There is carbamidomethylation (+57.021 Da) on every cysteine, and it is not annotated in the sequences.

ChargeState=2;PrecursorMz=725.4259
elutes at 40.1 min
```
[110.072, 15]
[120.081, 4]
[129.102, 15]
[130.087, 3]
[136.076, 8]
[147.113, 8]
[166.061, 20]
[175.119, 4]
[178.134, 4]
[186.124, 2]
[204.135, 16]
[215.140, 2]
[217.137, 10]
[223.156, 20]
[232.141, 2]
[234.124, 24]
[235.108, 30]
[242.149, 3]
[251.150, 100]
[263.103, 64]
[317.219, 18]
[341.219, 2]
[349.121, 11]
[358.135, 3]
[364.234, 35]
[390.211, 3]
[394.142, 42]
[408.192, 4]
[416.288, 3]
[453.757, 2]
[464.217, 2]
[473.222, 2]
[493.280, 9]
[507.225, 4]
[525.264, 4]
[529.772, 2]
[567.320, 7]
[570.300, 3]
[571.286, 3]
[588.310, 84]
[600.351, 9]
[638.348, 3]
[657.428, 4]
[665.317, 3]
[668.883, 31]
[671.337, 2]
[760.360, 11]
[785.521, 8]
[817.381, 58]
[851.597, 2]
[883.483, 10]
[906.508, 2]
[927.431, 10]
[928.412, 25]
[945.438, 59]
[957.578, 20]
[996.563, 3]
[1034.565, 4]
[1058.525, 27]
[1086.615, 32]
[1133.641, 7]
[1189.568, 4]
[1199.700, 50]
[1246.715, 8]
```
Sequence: LHLEGN[Deamidated]KLQVLGK [99%]
Modified residues: deamidation on N6
Monoisotopic mass: 1448.8351 Da
Mass error: +1.5 ppm
Source protein: Leucine-rich alpha-2-glycoprotein (LRG1, P02750)
Position in protein: 217-229
Organism: Homo sapiens
Measured neutral mass: 1448.837 Da
Residues whose order the peaks leave open: G5-N6
Explained peaks:
* 110.072 = H immonium
* 129.102 = y1-H2O+
* 130.087 = y1-NH3+
* 147.113 = y1+
* 186.124 = y2-H2O+
* 204.135 = y2+
* 223.156 = a2+
* 242.149 = int(LQ)
* 251.150 = b2+
* 317.219 = y3+
* 341.219 = int(LQV)
* 364.234 = b3+
* 416.288 = y4+
* 453.757 = b8++
* 493.280 = b4+
* 567.320 = b10++
* 600.351 = y11++
* 657.428 = y6+
* 668.883 = y12++
* 785.521 = y7+
* 906.508 = b8+
* 957.578 = y9+
* 1034.565 = b9+
* 1086.615 = y10+
* 1133.641 = b10+
* 1199.700 = y11+
* 1246.715 = b11+

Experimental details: Source species: Homo sapiens. The proteins underwent trypsin digestion. Ions fragmented via HCD.